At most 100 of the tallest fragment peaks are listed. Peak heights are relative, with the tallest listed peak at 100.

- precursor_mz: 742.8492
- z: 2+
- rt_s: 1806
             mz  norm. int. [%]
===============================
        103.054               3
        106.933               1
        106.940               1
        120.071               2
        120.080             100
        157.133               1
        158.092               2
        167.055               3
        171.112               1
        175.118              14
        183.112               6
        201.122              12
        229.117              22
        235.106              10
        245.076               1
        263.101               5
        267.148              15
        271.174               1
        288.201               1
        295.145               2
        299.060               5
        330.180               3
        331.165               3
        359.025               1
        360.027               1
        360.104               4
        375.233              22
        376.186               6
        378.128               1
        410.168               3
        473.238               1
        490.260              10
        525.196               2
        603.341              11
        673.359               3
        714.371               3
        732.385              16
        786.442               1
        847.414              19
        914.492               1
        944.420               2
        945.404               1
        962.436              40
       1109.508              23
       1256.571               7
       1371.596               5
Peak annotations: Imm-F (120.080), y1-17 (158.092), y1 (175.118), a2 (201.122), b2 (229.117), DF-28 internal (235.106), DE internal (245.076), DF internal (263.101), FF-28 internal (267.148), y2-17 (271.174), y2 (288.201), FF internal (295.145), DDE internal (360.104), y3 (375.233), b3 (376.186), FDD internal (378.128), DFF internal (410.168), y4-17 (473.238), y4 (490.260), DFFD internal (525.196), y5 (603.341), y6-18 (714.371), y6 (732.385), y7 (847.414), y8-18 (944.420), y8-17 (945.404), y8 (962.436), y9 (1109.508), y10 (1256.571), y11 (1371.596)
Potential peptides:
1) LDFFDDEIDSLR	almost certain
PTMs: none
Matched intensity: 91%
Backbone bonds with an ion: 11 of 11
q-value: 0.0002
Neutral mass: 1483.684 Da
Residues whose order the peaks leave open: none

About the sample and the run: Digestion: trypsin. Note that fragmentation was by HCD.